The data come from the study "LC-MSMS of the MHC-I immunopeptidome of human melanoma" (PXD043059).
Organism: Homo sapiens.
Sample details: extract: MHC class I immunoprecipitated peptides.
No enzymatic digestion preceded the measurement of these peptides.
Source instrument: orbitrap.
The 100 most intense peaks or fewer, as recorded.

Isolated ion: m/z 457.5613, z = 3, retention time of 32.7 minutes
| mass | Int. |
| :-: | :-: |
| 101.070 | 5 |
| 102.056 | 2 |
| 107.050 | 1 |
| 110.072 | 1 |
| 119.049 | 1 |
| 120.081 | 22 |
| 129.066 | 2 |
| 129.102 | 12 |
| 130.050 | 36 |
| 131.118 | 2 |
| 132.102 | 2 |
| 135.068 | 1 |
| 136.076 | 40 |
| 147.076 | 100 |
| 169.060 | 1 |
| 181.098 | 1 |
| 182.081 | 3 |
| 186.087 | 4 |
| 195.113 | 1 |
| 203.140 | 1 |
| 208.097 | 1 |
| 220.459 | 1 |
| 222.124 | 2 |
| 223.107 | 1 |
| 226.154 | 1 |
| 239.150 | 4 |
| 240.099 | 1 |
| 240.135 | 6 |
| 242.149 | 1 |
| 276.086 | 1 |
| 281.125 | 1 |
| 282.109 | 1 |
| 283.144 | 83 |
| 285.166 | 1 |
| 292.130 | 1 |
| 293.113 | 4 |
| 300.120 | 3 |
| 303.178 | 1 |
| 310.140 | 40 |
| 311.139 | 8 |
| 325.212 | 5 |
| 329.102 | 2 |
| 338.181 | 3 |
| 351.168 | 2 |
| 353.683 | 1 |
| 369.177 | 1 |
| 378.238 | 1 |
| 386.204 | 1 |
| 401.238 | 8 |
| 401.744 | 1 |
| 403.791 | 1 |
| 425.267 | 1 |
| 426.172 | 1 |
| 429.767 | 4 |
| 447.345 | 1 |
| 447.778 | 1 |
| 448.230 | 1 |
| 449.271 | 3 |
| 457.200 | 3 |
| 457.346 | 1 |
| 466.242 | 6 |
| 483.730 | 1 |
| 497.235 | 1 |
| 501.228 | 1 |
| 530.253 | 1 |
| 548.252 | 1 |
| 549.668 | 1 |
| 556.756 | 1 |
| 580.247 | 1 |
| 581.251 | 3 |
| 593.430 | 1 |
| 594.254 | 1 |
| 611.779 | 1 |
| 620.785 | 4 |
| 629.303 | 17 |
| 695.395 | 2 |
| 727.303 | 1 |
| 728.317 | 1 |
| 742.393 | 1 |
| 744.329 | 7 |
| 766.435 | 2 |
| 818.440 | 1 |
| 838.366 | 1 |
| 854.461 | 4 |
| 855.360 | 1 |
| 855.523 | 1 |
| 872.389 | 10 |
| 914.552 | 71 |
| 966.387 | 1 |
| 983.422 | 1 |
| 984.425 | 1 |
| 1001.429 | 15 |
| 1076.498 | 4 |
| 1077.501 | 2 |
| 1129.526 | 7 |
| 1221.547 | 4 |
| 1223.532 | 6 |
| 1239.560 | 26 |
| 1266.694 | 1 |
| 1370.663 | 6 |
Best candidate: IQKEQDYQRY [99%]
Modified residues: none | Formula: C60H91N17O20 | Calculated monoisotopic mass: 1369.6626 Da | Matched intensity: 21% | Bonds covered: 8 of 9
Peak assignments: 101.070 [imm(Q)], 102.056 [imm(E)], 136.076 [imm(Y)], 182.081 [y1+], 242.149 [b2+], 338.181 [y2+], 386.204 [internal QKE], 448.230 [y3-H2O+], 466.242 [y3+], 501.228 [internal KEQD], 556.756 [y8-NH3++], 620.785 [y9-NH3++], 629.303 [y4+], 727.303 [y5-NH3+], 744.329 [y5+], 855.360 [y6-NH3+], 872.389 [y6+], 983.422 [y7-H2O+], 984.425 [y7-H2O+ iso1], 1001.429 [y7+], 1129.526 [y8+], 1370.663 [precursor+]